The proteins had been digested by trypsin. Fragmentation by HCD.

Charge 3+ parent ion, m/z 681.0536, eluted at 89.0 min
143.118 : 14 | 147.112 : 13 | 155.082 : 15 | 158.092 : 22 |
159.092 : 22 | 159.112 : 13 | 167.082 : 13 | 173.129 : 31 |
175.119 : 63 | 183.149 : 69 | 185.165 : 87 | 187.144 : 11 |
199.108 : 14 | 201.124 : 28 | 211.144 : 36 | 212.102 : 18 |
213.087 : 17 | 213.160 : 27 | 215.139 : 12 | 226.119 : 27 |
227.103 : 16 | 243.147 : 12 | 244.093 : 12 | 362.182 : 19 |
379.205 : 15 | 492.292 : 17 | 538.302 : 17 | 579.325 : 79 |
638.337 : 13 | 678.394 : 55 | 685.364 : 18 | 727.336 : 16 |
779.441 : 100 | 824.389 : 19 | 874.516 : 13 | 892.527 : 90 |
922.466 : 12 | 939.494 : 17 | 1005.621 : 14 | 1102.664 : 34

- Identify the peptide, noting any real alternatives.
  #1 LVNKNGPSEPILTVSLFGR - 99%

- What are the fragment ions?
  m/z 155.082: internal GP
m/z 158.092: y1-NH3
m/z 173.129: internal TV-CO
m/z 175.119: y1
m/z 183.149: internal PI-CO
m/z 185.165: a2
m/z 187.144: internal LT-CO
m/z 199.108: internal EP-CO
m/z 201.124: internal TV
m/z 211.144: internal PI
m/z 213.160: b2
m/z 215.139: internal LT
m/z 227.103: internal EP
m/z 243.147: internal NK
m/z 362.182: y3-NH3
m/z 379.205: y3
m/z 492.292: y4
m/z 579.325: y5
m/z 678.394: y6
m/z 779.441: y7
m/z 874.516: y8-H2O
m/z 892.527: y8
m/z 922.466: b9-NH3
m/z 939.494: b9
m/z 1102.664: y10

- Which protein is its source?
  Vanin 2 (VNN1, A0A5F5Q314), residues 464 to 482.

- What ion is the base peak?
  The signal at m/z 779.441 corresponds to y7, namely the last 7 residues (TVSLFGR), charge 1+.

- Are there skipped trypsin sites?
  1 skipped, after K4.